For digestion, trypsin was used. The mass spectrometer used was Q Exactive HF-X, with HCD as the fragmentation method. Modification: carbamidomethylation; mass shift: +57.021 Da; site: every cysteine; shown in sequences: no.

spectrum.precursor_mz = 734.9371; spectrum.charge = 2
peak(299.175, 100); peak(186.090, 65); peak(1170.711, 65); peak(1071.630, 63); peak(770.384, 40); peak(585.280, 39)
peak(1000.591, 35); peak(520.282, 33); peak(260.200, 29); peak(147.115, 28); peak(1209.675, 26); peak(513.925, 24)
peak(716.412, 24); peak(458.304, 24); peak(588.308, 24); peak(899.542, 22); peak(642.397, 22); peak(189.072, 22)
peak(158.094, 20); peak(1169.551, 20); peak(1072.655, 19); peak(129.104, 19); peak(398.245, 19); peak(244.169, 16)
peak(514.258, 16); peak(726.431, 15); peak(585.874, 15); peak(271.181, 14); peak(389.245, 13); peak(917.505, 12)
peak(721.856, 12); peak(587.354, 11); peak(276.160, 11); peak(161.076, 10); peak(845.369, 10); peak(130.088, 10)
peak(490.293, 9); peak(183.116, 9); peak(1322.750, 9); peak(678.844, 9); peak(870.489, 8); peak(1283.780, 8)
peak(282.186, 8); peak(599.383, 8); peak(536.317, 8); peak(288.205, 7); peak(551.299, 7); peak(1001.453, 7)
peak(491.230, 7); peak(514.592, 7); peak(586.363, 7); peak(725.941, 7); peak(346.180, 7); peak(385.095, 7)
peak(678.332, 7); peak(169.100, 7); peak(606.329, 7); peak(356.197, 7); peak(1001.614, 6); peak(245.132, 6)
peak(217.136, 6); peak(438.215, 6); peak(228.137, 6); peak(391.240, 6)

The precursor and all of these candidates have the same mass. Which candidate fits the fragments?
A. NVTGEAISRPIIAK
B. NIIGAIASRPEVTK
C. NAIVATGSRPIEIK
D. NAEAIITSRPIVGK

Answer: C
The matched b and y ions number 2 for A, 7 for B, 16 for C and 5 for D.

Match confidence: 0.99
Fragment annotation:
- 129.104: y1-18
- 130.088: y1-17
- 147.115: y1
- 158.094: a2
- 186.090: b2
- 260.200: y2
- 271.181: a3
- 299.175: b3
- 389.245: y3
- 398.245: b4
- 536.317: y10^2+
- 599.383: y5
- 642.397: y12^2+
- 726.431: precursor-17^2+
- 870.489: b9
- 899.542: y8
- 1000.591: y9
- 1071.630: y10
- 1209.675: b12
- 1283.780: y12
- 1322.750: b13